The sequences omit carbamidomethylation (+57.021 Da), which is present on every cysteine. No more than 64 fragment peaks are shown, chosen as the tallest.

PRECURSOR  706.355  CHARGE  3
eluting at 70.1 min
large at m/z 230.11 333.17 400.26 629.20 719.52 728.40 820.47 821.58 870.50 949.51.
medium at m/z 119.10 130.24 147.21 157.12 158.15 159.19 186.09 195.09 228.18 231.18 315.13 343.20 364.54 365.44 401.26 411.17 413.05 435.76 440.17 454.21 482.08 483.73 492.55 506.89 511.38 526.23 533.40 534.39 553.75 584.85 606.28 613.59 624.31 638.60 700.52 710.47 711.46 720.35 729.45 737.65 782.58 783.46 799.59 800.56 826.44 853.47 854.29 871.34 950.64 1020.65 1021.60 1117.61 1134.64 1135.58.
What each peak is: 147.21 y1, 333.17 y2, 533.40 y4, 719.52 y6, 820.47 y7, 949.51 y8, 1020.65 y9, 1134.64 y10, 624.31 y11++, 230.11 b2, 343.20 b3, 629.20 b6, 799.59 b8, 870.50 b9, 492.55 b10++, 584.85 b12++, 440.17 b4-H2O, 710.47 b7-H2O, 853.47 b9-NH3, 728.40 b7 or b15++, 159.19 immonium W, 720.35 y6 13C, 871.34 b9 13C, 950.64 y8 13C, 1021.60 y9 13C, 1135.58 y10 13C
Peptide matches:
1. TQLDGNVAALNAETGETVWK	secure
Molecular formula: C91H145N25O33 | Calculated monoisotopic mass: 2116.0437 Da | Share of listed intensity explained: 51% | Cleavages seen: 13 of 19 | Order not shown by the fragments: T1-Q2, D4-N6, V7-A8, G15-E16, T17-V18

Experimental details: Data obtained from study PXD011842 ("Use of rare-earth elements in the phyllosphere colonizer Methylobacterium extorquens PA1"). Sample: Methylorubrum extorquens PA1. Sample conditions: strain: PA1; material: bacterial cells. Enzymatic digestion was performed using trypsin. MS instrument: Orbitrap Fusion | fragmentation: HCD. The fragment scans are low resolution (about ±0.5 m/z).